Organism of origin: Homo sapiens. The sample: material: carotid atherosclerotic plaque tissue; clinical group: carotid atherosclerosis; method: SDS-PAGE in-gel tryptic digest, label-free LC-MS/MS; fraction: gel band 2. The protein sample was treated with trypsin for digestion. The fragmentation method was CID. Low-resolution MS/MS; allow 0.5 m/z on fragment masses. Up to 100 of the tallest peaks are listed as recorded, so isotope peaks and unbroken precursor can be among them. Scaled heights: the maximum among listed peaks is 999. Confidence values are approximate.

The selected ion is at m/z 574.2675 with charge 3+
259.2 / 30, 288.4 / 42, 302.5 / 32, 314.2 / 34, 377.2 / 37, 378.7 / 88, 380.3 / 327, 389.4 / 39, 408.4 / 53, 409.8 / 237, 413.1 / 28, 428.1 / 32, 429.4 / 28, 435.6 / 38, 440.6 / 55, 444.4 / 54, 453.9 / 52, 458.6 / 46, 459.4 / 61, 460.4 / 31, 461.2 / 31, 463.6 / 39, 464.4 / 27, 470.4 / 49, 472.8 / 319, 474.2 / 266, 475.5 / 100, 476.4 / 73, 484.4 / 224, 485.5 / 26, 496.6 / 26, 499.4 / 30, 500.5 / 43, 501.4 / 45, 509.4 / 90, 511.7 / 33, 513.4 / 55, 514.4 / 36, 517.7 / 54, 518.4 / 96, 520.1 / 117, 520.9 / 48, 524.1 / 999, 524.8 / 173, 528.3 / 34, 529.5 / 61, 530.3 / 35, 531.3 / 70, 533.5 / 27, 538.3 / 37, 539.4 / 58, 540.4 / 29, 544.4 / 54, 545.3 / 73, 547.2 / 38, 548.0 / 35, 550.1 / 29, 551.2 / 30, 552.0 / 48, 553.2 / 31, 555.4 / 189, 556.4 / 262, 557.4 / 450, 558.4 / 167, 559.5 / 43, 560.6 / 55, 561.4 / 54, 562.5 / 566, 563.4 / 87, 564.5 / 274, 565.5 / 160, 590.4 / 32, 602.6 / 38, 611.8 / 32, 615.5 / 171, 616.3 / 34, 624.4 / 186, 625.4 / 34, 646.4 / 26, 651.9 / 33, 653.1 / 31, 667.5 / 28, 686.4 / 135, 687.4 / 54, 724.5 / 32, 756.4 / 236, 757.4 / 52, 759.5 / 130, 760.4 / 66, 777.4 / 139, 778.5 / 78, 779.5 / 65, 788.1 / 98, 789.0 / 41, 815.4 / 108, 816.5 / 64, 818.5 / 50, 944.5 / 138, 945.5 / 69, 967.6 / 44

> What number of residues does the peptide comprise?
Its length is 14 residues.

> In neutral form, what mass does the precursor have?
1719.781 Da = 3 × (m/z − 1.00728).

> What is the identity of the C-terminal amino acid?
Lysine [K].

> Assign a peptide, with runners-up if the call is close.
KGEELEEEW[Oxidation]TPTEK
Est. probability: 0.85

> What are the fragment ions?
557.4 is b5 | 472.8 is b8(2+) | 474.2 is y4 | 624.4 is b10(2+) | 615.5 is b10-H2O(2+) | 777.4 is y6 | 944.5 is b8 | 686.4 is b6 | 759.5 is y6-H2O or y12-H2O(2+) | 815.4 is b7 | 788.1 is b13(2+) or y13-H2O(2+) | 518.4 is y8(2+) | 509.4 is y8-H2O(2+) | 778.5 is y6 iso1 | 945.5 is b8 iso1 | 816.5 is b7 iso1 | 687.4 is b6 iso1 | 377.2 is y3